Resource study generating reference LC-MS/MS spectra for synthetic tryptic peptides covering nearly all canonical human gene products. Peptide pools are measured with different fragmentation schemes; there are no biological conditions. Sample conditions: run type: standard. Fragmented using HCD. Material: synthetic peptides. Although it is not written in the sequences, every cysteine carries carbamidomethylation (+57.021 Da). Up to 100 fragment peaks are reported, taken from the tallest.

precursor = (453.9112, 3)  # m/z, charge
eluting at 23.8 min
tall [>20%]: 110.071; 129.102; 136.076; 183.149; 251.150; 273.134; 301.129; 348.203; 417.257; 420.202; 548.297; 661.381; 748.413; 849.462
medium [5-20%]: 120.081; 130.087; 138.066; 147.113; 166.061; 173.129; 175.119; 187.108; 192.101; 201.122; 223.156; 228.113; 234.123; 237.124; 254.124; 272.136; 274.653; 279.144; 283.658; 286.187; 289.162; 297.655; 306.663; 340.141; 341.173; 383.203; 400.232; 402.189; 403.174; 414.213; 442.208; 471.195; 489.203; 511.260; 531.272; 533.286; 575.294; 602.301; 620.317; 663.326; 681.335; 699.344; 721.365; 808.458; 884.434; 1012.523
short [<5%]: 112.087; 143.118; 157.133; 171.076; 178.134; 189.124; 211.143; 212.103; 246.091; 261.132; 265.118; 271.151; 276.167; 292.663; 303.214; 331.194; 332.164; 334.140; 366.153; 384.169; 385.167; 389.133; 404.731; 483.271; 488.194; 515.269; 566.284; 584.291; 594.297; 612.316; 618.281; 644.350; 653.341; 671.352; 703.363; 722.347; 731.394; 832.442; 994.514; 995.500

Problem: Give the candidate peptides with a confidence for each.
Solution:
  PLHYTSIMNRK, very high, 99%

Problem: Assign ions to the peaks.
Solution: 147.113 = y1, 303.214 = y2, 417.257 = y3, 548.297 = y4, 274.653 = y4^2, 661.381 = y5, 331.194 = y5^2, 748.413 = y6, 849.462 = y7, 1012.523 = y8, 575.294 = y9^2, 211.143 = b2, 348.203 = b3, 612.316 = b5, 306.663 = b5^2, 699.344 = b6, 129.102 = y1-H2O, 130.087 = y1-NH3, 286.187 = y2-NH3, 400.232 = y3-NH3, 531.272 = y4-NH3, 644.350 = y5-NH3, 832.442 = y7-NH3, 994.514 = y8-H2O, 995.500 = y8-NH3, 566.284 = y9-H2O^2, 297.655 = b5-H2O^2, 681.335 = b6-H2O, 341.173 = b6-H2O^2, 183.149 = a2, 671.352 = a6, 173.129 = internal-SI-CO, 201.122 = internal-SI, 223.156 = internal-LH-CO, 237.124 = internal-YT-CO, 246.091 = internal-MN, 251.150 = internal-LH, 265.118 = internal-YT, 271.151 = internal-NR, 273.134 = internal-HY-CO, 301.129 = internal-HY, 332.164 = internal-SIM, 402.189 = internal-MNR, 414.213 = internal-LHY, 110.071 = H immonium, 112.087 = R-NH3 immonium, 136.076 = Y immonium

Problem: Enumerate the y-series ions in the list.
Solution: y1, y2, y3, y4, y5, y6, y7, y8 and y9.